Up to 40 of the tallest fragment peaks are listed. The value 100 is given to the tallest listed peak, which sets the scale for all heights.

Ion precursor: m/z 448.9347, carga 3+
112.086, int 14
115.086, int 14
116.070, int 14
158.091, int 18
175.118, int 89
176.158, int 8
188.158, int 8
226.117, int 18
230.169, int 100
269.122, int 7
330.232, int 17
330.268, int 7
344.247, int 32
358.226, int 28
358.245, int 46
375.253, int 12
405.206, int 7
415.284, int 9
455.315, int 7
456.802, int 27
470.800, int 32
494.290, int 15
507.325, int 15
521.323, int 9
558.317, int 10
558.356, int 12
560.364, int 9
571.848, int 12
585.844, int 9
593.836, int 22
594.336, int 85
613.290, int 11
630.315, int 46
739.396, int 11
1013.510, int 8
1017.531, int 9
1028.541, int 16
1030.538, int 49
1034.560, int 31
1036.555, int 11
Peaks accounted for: 175.118 -> y1; 405.206 -> y3; 630.315 -> y5; 494.290 -> y6²⁺; 358.226 -> b1; 358.245 -> b2²⁺; 470.800 -> b4²⁺; 521.323 -> b5²⁺; 585.844 -> b6²⁺; 158.091 -> y1-NH3; 613.290 -> y5-NH3; 330.232 -> a1; 112.086 -> imm. R-NH3; 230.169 -> whole tag
Ranking:
- [TMT6plex]-QK[TMT6plex]PQTER (99%)
PTMs: a TMT 6/10/11-plex tag on the N-terminus and a TMT 6/10/11-plex tag on K2; Elemental formula: C52[13C]8H103N15[15N]2O17; Theoretical neutral mass: 1343.7927 Da; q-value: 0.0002

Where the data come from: Proteins were subjected to digestion with trypsin. For these spectra the fragmentation method was HCD.